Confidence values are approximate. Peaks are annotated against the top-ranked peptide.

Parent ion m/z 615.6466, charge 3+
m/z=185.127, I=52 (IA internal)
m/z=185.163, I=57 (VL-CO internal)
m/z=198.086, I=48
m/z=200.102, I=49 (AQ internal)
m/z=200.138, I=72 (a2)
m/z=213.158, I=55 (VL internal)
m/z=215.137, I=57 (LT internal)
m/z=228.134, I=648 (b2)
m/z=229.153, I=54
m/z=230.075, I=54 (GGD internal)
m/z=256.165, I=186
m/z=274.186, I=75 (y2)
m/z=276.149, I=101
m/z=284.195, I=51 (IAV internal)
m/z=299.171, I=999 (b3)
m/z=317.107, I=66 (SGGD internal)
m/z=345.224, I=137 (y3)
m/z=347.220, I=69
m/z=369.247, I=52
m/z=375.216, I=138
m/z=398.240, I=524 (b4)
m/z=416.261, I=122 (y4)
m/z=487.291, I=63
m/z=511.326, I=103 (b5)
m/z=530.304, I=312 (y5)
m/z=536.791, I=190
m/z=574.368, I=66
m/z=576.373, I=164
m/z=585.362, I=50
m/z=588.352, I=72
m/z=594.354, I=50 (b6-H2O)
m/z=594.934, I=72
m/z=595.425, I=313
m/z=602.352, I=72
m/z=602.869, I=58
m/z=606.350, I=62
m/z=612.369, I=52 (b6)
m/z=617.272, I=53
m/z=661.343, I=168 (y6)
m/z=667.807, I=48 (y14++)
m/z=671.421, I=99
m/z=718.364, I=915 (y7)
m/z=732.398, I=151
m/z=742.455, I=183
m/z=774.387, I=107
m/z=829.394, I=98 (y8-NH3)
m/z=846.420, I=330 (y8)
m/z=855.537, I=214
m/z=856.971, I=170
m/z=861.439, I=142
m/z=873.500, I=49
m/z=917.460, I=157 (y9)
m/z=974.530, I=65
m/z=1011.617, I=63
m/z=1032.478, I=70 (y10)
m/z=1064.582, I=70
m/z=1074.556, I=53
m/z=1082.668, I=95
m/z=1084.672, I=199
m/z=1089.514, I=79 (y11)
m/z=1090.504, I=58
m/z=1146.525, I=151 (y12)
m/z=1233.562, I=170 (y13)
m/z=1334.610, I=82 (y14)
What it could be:
- [+43.0058]-AIAVLTSGGDAQGMNAAVR, 0.99
Precursor error: -1.7 ppm
Cleavages seen: 16 of 18
Organism: Homo sapiens
Precursor neutral mass: 1843.918 Da
Residues whose order the peaks leave open: A1-I2, V18-R19

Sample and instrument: This one is from Homo sapiens. For digestion, trypsin was used. Precursors were fragmented using HCD.